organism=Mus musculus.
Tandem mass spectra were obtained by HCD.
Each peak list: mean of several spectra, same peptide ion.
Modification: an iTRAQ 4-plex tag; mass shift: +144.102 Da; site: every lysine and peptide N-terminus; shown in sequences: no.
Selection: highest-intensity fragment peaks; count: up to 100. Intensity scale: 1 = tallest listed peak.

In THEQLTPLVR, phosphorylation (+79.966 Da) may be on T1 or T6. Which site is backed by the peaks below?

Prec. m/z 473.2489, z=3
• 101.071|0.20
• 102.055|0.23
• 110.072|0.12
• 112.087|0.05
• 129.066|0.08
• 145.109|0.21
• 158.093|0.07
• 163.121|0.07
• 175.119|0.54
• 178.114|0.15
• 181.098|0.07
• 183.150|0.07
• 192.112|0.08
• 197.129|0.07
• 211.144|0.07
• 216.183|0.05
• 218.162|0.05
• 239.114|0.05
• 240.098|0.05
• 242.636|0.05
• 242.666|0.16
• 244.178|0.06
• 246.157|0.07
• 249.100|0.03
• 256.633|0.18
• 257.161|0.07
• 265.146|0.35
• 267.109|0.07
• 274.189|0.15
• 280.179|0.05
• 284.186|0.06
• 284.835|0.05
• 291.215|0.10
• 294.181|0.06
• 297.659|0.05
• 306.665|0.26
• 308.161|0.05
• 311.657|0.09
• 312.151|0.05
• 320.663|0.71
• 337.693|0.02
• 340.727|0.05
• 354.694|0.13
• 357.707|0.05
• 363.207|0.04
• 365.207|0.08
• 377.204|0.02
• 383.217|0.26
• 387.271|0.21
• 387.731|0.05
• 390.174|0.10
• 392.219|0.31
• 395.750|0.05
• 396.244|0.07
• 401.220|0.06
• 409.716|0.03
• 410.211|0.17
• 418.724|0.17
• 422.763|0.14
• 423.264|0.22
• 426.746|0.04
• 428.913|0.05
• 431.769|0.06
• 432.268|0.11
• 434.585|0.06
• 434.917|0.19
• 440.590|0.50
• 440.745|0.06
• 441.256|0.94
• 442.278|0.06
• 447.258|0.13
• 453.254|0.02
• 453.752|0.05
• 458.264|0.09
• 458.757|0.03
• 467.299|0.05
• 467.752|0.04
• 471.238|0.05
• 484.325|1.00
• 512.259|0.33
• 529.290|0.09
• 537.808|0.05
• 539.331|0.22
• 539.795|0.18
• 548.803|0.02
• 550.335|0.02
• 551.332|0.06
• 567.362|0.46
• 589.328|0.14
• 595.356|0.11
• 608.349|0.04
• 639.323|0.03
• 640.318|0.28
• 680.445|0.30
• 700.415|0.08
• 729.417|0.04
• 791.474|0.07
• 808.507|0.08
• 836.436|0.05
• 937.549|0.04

b4 2+ at 320.663, b3 at 512.259 and b4 at 640.318: consistent with T6, not with T1. It sits on T6: THEQLT[Phospho]PLVR.

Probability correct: 99%
Ion assignments: {"101.071": "immonium Q", "102.055": "immonium E", "110.072": "immonium H", "112.087": "immonium R-NH3", "145.109": "whole tag", "158.093": "y1-NH3", "175.119": "y1", "183.150": "int(PL-CO)", "192.112": "b2 2+", "211.144": "int(PL)", "218.162": "a1", "239.114": "int(HE-CO)", "242.666": "y4 2+", "246.157": "b1", "249.100": "int(HE-H2O)", "256.633": "b3 2+", "257.161": "y2-NH3", "267.109": "int(HE)", "274.189": "y2", "284.186": "y5-H3PO4 2+", "311.657": "b4-H2O 2+", "312.151": "b4-NH3 2+", "320.663": "b4 2+", "340.727": "y6-H3PO4 2+", "365.207": "b2-H2O", "377.204": "b5 2+", "383.217": "b2", "387.271": "y3", "418.724": "b6-H3PO4 2+", "440.590": "p-H3PO4 3+", "467.299": "y4-NH3", "484.325": "y4", "512.259": "b3", "537.808": "y9-H3PO4 2+", "567.362": "y5-H3PO4", "640.318": "b4", "680.445": "y6-H3PO4", "808.507": "y7-H3PO4", "836.436": "b6-H3PO4", "937.549": "y8-H3PO4"}